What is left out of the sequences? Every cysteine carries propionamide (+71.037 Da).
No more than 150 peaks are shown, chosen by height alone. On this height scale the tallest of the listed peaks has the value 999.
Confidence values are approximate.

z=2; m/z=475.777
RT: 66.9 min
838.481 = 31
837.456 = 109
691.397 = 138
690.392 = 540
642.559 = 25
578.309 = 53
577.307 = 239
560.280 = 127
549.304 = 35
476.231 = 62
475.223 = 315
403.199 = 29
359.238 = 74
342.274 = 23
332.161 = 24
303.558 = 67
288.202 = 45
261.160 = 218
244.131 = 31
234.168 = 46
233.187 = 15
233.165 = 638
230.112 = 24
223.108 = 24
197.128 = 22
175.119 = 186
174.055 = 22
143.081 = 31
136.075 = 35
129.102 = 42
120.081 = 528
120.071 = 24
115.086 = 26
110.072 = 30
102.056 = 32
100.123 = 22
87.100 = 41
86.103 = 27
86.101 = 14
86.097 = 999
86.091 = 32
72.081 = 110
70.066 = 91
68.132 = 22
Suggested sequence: LFIW[Dioxidation]ALR
Posterior probability: 80%
Other possibilities: LFIW[Dioxidation]AIR (5%)
These differ only by I and L, which have the same mass.
Assignments (best match):
- 86.097: imm. L/I
- 87.100: imm. L/I isotope
- 120.081: imm. F
- 175.119: y1
- 233.165: a2
- 234.168: a2 isotope
- 261.160: b2
- 288.202: y2
- 332.161: int(IW[Dioxidation])
- 359.238: y3
- 403.199: int(IW[Dioxidation]A)
- 560.280: y4-NH3
- 577.307: y4
- 578.309: y4 isotope
- 690.392: y5
- 691.397: y5 isotope
- 837.456: y6

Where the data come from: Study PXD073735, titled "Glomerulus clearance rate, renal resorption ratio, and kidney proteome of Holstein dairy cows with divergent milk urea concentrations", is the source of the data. Organism of origin: Bos taurus. Experimental condition: strain: German Holstein; material: kidney cortex and medulla; medium: total mixed ration, 15% crude protein. Protein digestion was performed with trypsin. MS used: Q Exactive HF.